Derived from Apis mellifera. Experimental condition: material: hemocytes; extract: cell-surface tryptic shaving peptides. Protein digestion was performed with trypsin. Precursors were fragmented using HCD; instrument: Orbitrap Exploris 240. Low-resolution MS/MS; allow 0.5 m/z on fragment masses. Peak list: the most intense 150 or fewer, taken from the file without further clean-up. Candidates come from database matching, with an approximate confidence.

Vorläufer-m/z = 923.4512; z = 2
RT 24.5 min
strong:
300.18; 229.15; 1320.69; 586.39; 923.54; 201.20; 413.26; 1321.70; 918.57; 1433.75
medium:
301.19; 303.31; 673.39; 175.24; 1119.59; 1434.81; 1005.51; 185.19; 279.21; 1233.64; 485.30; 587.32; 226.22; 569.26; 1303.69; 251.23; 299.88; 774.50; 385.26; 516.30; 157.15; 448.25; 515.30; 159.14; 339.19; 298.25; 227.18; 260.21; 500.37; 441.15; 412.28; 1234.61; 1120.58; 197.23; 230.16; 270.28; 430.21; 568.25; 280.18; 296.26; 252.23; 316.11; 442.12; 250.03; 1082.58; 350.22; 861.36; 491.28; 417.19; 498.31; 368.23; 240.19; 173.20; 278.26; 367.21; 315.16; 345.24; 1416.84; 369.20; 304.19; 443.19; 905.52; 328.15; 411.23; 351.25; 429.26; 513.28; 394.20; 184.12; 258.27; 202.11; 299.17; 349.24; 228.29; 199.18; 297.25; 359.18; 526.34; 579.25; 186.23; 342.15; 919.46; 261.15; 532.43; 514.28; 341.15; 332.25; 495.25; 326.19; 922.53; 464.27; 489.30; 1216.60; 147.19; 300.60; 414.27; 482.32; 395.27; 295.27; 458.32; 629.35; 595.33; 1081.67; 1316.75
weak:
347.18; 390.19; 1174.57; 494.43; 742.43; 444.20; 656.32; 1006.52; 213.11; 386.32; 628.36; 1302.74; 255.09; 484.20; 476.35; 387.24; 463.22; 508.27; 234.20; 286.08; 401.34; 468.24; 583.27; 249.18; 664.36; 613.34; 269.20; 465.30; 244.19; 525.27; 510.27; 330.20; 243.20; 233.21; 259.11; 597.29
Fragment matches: 175.24 = y1 +R, 303.31 = y2 +Q, 489.30 = y4 +GE, 586.39 = y5 +P, 673.39 = y6 +S, 774.50 = y7 +T, 918.57 = y9 +GS, 1005.51 = y10 +S, 1119.59 = y11 +N, 1233.64 = y12 +N, 1320.69 = y13 +S, 1433.75 = y14 +L, 229.15 = b2 +DL, 300.18 = b3 +A, 413.26 = b4 +I, 526.34 = b5 +L, 157.15 = y1-H2O, 569.26 = y5-NH3, 1216.60 = y12-NH3, 1302.74 = y13-H2O, 1303.69 = y13-NH3, 595.33 = b6-H2O, 201.20 = a2, 385.26 = a4, 587.32 = y5 M+1, 919.46 = y9 M+1, 1006.52 = y10 M+1, 1120.58 = y11 M+1, 1234.61 = y12 M+1, 1321.70 = y13 M+1, 1434.81 = y14 M+1
Putative peptide: DLAILSNNSGSTSPGEQR [confident]
PTMs: none
Share of listed intensity explained: 45%
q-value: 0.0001
From protein: Syntaxin-7 (412816, A0A7M7GXH1)
Location: 80-97
Organism: Apis mellifera
Neutral mass: 1844.888 Da